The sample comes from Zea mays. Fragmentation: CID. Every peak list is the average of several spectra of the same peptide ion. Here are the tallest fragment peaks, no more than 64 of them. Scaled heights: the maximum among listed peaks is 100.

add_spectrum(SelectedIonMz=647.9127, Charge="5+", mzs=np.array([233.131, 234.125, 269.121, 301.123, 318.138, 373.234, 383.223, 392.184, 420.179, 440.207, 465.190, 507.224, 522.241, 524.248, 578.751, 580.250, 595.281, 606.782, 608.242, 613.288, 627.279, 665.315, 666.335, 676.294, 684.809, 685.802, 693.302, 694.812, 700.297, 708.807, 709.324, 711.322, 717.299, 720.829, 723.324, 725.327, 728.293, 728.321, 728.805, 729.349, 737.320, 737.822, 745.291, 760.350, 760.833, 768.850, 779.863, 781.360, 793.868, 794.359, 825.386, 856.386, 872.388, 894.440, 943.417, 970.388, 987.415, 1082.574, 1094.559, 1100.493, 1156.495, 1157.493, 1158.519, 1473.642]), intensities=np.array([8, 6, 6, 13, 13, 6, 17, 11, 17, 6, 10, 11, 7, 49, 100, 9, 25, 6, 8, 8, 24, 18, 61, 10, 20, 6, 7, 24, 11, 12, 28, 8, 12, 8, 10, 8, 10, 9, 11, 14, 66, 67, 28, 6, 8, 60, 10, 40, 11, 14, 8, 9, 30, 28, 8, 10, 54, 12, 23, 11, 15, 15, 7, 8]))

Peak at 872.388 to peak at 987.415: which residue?
The gap comes to 115.027. The residue that fits is aspartate (D), residue mass 115.027.

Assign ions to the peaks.
- GPN internal, 269.121
- b2, 301.123
- PYG internal, 318.138
- PNID internal, 440.207
- b8 2+, 465.190
- y4-NH3, 507.224
- y4, 524.248
- b10 2+, 578.751
- y5, 595.281
- b5, 608.242
- b11 2+, 627.279
- y12-NH3 2+, 676.294
- y12 2+, 684.809
- b12-NH3 2+, 700.297
- b12 2+, 708.807
- y6, 709.324
- y13-H2O 2+, 711.322
- a6, 717.299
- b13-H2O 2+, 728.321
- b13-NH3 2+, 728.805
- b13 2+, 737.320
- b13 2+ 13C, 737.822
- b6, 745.291
- y14 2+, 768.850
- b14 2+, 793.868
- b14 2+ 13C, 794.359
- y15 2+, 825.386
- y7, 872.388
- y8-NH3, 970.388
- y8, 987.415
- y9, 1100.493
- b10, 1156.495
- b10 13C, 1157.493
- b13, 1473.642

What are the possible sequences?
HYYGSHPSINPYGIIPAGPNIDYNAPHDR
Posterior probability: 99%

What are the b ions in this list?
b2, b5, b6, b8, b10, b11, b12, b13 and b14.